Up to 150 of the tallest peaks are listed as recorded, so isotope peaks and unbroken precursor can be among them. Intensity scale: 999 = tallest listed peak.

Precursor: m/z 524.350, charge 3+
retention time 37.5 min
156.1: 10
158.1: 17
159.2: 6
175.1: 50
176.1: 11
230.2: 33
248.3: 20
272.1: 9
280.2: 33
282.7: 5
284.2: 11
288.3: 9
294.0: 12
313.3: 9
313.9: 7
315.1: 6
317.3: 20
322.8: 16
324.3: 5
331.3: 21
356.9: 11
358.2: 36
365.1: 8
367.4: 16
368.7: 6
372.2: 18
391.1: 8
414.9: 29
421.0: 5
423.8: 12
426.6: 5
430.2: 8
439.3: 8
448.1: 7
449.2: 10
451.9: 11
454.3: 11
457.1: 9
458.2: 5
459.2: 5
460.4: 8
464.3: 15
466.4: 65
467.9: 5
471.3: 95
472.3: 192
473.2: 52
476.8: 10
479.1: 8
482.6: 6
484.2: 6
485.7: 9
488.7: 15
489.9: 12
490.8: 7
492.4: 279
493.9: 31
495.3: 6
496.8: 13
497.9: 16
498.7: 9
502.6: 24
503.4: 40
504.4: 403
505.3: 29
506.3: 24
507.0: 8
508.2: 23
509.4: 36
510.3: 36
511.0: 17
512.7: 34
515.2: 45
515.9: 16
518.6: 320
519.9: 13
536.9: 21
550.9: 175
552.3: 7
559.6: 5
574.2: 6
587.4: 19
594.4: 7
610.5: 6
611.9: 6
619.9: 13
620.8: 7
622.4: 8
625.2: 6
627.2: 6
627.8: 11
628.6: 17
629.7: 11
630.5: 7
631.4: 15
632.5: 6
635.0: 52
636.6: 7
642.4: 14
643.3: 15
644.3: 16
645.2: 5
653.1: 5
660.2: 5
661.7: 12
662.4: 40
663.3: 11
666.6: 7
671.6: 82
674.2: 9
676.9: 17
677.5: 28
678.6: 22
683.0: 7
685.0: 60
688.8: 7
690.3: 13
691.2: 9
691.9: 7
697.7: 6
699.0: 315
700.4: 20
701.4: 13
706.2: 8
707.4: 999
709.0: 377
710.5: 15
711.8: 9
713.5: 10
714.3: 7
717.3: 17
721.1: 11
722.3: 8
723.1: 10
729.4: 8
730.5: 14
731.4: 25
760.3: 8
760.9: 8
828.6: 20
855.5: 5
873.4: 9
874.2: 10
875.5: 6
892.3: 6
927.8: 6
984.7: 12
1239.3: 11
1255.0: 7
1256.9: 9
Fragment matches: 175.1 -> y1, 414.9 -> y5^2, 471.3 -> y4, 492.4 -> y7^2, 518.6 -> prec-H2O^3, 550.9 -> b4^2, 635.0 -> b6^2, 699.0 -> b7^2, 828.6 -> y5
Peptide: [TMT6plex]-K[TMT6plex]GVK[TMT6plex]PAQR
Confidence: almost certain
Other contenders: none close
Molecular formula: C62[13C]12H130N17[15N]3O16
Bond coverage: 5 of 7
Protein: Translation initiation factor 4E (PAPYR_155, A0ABQ8UZE5)
Protein positions: 727-734
Observed mass: 1570.028 Da
Order taken from the database: G2-V3, P5-A6

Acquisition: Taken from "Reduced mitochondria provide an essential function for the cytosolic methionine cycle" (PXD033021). Source organism: Paratrimastix pyriformis. Sample conditions: material: cells; tmt channels: differential centrifugation subcellular fractions (LOPIT). For digestion, trypsin was used. The fragmentation method was CID, and the measurements were made on Orbitrap Fusion. Fragment m/z values are accurate only to about 0.5.